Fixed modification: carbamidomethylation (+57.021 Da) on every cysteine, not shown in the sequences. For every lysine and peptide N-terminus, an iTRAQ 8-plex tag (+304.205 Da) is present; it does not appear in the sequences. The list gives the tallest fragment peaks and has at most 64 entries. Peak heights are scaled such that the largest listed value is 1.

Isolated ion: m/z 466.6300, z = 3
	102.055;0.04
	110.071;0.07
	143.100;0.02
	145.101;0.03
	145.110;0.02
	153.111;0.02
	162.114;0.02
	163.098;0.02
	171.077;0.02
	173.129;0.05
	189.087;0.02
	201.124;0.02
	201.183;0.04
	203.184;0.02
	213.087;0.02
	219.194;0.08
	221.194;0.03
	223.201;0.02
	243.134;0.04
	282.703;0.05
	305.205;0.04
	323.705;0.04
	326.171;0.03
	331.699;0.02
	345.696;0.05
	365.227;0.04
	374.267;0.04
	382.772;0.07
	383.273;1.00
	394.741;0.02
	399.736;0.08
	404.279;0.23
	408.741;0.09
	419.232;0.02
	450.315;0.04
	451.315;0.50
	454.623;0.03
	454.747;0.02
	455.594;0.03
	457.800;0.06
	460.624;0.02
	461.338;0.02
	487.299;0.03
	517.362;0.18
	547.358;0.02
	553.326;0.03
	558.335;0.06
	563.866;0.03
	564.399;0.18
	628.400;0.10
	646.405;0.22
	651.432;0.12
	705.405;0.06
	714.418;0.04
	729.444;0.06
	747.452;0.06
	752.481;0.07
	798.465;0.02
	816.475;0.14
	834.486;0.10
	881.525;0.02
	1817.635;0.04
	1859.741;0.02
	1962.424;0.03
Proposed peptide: VLETSLK
Probability correct: 99%
Calculated mass: 1396.8751 Da; Error: -4.9 ppm; Neutral mass: 1396.868 Da; Order taken from the database: none
Ions assigned:
- 451.315: y1
- 404.279: b1
- 646.405: b3
- 564.399: y2
- 517.362: b2
- 816.475: b5-H2O
- 651.432: y3
- 834.486: b5
- 628.400: b3-H2O
- 752.481: y4
- 729.444: b4-H2O
- 747.452: b4
- 282.703: y2++
- 173.129: int. SL-CO
- 102.055: Imm-E
- 243.134: int. LE
- 460.624: precursor-H2O+++
- 881.525: y5
- 171.077: int. TS-H2O
- 189.087: int. TS
- 201.124: int. SL

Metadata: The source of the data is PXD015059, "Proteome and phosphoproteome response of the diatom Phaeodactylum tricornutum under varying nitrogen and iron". Derived from Phaeodactylum tricornutum. Experimental condition: material: cells; fraction: fraction 2. Spectra from LTQ Orbitrap Velos.